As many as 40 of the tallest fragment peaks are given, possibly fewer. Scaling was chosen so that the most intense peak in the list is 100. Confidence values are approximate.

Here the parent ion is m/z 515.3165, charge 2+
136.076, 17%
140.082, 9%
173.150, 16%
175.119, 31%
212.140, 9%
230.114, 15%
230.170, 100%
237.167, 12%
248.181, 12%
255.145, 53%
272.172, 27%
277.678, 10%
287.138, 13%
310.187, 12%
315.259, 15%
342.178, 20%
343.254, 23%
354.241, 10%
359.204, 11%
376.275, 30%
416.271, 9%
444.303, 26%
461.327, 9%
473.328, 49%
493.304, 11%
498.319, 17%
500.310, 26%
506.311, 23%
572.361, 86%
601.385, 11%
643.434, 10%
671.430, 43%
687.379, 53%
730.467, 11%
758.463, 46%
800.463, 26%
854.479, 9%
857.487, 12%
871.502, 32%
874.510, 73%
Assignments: 230.17 (cleaved tag), 572.36 (b3), 255.15 (y2-NH3), 687.38 (y6), 758.46 (b5), 671.43 (b4), 175.12 (y1), 272.17 (y2), 444.30 (b2), 506.31 (p-H2O++), 343.25 (b1), 342.18 (y3-NH3), 230.11 (int(TQ)), 315.26 (a1), 359.20 (y3), 730.47 (a5), 643.43 (a4)
Interpretation: [TMT6plex]-LTQVSPR
Probability: 99%
Formula: C42[13C]4H81N12[15N]O13
Calculated mass: 1028.6181 Da
Precursor error: +0.3 ppm
Intensity explained: 58%
Cleavages seen: 6 of 6
Protein match: Pre-mRNA-splicing factor CWC22 homolog (CWC22, A0A8C0MHE5)
Protein positions: 304-310
Neutral mass: 1028.618 Da
Order not shown by the fragments: none

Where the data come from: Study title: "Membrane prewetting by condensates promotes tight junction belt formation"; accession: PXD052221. The sample derives from Canis lupus familiaris. Recorded for this sample: strain: MDCK-II. Enzymatic digestion was performed using trypsin. Instrument used: Orbitrap Fusion Lumos.